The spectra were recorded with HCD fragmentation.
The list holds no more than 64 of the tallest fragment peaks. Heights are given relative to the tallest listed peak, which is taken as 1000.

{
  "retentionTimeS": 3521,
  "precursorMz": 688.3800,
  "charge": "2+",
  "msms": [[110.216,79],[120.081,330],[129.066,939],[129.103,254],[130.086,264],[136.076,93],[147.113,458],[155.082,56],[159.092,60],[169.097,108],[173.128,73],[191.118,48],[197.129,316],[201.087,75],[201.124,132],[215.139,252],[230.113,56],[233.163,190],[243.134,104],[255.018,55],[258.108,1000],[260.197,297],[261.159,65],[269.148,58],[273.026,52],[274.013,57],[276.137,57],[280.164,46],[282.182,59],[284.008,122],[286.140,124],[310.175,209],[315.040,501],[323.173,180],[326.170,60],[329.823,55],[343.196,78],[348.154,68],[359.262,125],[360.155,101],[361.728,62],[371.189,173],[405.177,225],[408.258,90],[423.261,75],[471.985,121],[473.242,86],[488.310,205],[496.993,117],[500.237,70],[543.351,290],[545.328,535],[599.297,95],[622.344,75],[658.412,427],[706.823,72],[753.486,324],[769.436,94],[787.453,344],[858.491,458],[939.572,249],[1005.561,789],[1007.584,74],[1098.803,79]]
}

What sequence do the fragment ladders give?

From precursor m/z 688.3800 and charge 2+, the neutral mass comes to 1374.745 Da.

The y ladder begins at 19.018 (water plus a proton) and is read from the C-terminus:
y1 147.113: +128.095 = K
y2 260.197: +113.084 = L/I
y3 359.262: +99.065 = V
y4 488.310: +129.048 = E
y5 545.328: +57.018 = G
y6 658.412: +113.084 = L/I
y7 787.453: +129.041 = E
y8 858.491: +71.038 = A
y9 1005.561: +147.070 = F
Whole peptide (MH+) minus the last y ion: 370.19 = an unassigned stretch

b ladder, starting at 1.007 for a proton, read from the N-terminus:
b 129.066: +128.059 = a gap that fits Q, or A + G (order open)
b 258.108: +129.042 = E
b 371.189: +113.081 = L/I

That gives <128.059>ELFAELGEVLK; these steps do not settle the rest. L = Leu or Ile.

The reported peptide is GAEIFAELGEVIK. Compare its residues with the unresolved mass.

GA weighs 128.059, for the gap of 128.059.
Its calculated mass is 1374.739 Da, and the precursor gives 1374.745.

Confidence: confident
Fragment matches: imm F at 120.08, b2 at 129.07, y1-H2O at 129.10, y1-NH3 at 130.09, y1 at 147.11, int. AE at 201.09, int. EI-CO at 215.14, a3 at 230.11, int. IF-CO at 233.16, int. EI at 243.13, b3 at 258.11, y2 at 260.20, int. IF at 261.16, int. GEV at 286.14, a4 at 343.20, int. FAE at 348.15, y3 at 359.26, b4 at 371.19, y4 at 488.31, y5 at 545.33, y6 at 658.41, y7-H2O at 769.44, y7 at 787.45, y8 at 858.49, y9 at 1005.56